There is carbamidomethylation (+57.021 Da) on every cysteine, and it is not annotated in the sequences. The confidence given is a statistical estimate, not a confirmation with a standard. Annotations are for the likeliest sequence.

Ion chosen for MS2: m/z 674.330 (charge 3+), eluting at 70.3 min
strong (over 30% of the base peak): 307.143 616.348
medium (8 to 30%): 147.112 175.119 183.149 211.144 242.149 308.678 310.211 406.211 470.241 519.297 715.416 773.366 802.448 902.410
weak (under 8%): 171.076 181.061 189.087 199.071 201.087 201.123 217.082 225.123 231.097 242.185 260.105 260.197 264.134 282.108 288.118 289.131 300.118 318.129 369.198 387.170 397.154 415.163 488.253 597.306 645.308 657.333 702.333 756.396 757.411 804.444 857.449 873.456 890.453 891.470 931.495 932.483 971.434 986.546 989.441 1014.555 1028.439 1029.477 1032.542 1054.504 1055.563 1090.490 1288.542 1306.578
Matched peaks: y1 147.112; y2 307.143; y3 406.211; y4 519.297; y5 616.348; y5 2+ 308.678; y6 715.416; y7 802.448; y8 931.495; y9 1032.542; b2 242.185; b6 702.333; b7 773.366; b8 902.410; b9 989.441; b10 1090.490; y2-H2O 289.131; b9-H2O 971.434; b12-H2O 1288.542; int. ST-H2O 171.076; int. PL-CO 183.149; int. ST 189.087; int. SE-H2O 199.071; int. EA 201.087; int. PL 211.144; int. SE 217.082; int. TE 231.097; int. VC 260.105; int. SEA 288.118; int. EST-H2O 300.118; int. VPL 310.211; int. EST 318.129; int. PLVC 470.241
Plausible peptides:
  LKEDSEAESTESVPLVCK	almost certain, 99%
Monoisotopic mass: 2019.9671 Da
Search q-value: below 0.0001
Protein match: Metabotropic glycine receptor (Gpr158, Q8C419)
Species: Mus musculus
Observed mass: 2019.968 Da
Order taken from the database: L1-K2, E3-E6

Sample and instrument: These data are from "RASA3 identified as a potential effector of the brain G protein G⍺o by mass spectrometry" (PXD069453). Organism(s): Mus musculus. Whole brain lysate pretreated with GDP or GTPγS; anti-Gαo or control IgG crosslinked-bead IP; short SDS-PAGE gel plug, in-gel trypsin digestion; nanoACQUITY UPLC C18, Q Exactive Plus DDA HCD. The sample: material: whole brain lysate immunoprecipitate; treatment: anti-Gαo IP, GTPγS; dose: 100 µM nucleotide; extract: gel plug in-gel tryptic digest. The protein sample was treated with trypsin for digestion. Note that the data were acquired on Q Exactive Plus with HCD fragmentation.